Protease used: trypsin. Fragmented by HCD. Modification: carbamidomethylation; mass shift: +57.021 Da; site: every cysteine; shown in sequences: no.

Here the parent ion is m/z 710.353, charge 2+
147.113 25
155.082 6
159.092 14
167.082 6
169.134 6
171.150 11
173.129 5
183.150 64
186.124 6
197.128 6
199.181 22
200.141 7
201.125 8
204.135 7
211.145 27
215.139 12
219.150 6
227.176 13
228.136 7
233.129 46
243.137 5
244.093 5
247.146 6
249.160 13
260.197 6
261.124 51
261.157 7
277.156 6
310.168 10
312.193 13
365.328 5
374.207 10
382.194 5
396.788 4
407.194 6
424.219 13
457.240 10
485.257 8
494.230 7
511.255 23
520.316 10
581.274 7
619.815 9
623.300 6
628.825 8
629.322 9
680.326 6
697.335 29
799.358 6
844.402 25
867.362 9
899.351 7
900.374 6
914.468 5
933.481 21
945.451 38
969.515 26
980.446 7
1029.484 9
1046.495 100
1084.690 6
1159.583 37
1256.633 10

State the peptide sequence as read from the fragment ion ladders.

The neutral mass calculated from the precursor m/z 710.353 and charge 2+ is 1418.691 Da.

y ions in order from the C-terminus, measured from water plus a proton (19.018):
y1 147.113: +128.095 = K
y3 424.219: +277.106 = a gap that fits N + Y (order open)
y4 511.255: +87.036 = S
y5 697.335: +186.080 = W
y6 844.402: +147.067 = F
y7 945.451: +101.049 = T
y8 1046.495: +101.044 = T
y9 1159.583: +113.088 = L/I
y10 1256.633: +97.050 = P
MH+ exceeds the last y ion by 163.07, corresponding to Y

b series (read from the N-terminus; start 1.007, a proton):
b2 261.124: +260.117 = a gap that fits L/I + M(+15.99), or P + Y (order open)
b3 374.207: +113.083 = L/I

Putting the steps together: YPLTTFWS(277.106 Da)K. This is not a full sequence. Read L as L or I.

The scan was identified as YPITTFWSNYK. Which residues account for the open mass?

Gap 277.106 -> NY (277.106)
Its calculated mass is 1418.687 Da, and the precursor gives 1418.691.

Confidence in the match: 99%
What each peak is: y1 147.113 | immonium W 159.092 | int(PI-CO) 183.150 | int(IT-H2O) 197.128 | int(PI) 211.145 | int(IT) 215.139 | a2 233.129 | b2 261.124 | int(PIT) 312.193 | b3 374.207 | y3-NH3 407.194 | y3 424.219 | b4-H2O 457.240 | y4-NH3 494.230 | y4 511.255 | y10-H2O^2 619.815 | y10^2 628.825 | y10^2 isotope 629.322 | y5 697.335 | y6 844.402 | y7 945.451 | y8-NH3 1029.484 | y8 1046.495 | y9 1159.583 | y10 1256.633